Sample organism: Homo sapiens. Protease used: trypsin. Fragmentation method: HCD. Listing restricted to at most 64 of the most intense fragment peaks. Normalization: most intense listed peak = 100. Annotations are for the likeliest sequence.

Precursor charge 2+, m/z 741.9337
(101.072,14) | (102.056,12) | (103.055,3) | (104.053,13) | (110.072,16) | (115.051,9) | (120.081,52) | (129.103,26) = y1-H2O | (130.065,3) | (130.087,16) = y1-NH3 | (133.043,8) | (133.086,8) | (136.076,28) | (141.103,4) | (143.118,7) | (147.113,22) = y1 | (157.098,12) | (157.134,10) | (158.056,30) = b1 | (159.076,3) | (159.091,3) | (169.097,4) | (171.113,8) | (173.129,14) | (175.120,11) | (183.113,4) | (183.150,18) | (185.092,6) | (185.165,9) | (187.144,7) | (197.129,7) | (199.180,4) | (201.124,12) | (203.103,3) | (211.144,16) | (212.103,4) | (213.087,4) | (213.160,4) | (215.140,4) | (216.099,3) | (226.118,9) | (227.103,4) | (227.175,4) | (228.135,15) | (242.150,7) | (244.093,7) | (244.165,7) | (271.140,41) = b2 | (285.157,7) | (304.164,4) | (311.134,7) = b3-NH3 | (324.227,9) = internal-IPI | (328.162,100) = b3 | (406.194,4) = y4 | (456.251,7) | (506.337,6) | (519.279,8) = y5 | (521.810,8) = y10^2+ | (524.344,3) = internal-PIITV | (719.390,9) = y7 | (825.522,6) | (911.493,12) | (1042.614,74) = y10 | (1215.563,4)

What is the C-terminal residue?
Lysine (K).

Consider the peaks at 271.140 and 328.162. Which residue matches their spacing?
The difference is 57.022, which corresponds to glycine (G), residue mass 57.021.

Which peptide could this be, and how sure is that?
[+43.0058]-NLGIPIITVLGDSK
ID confidence: 99%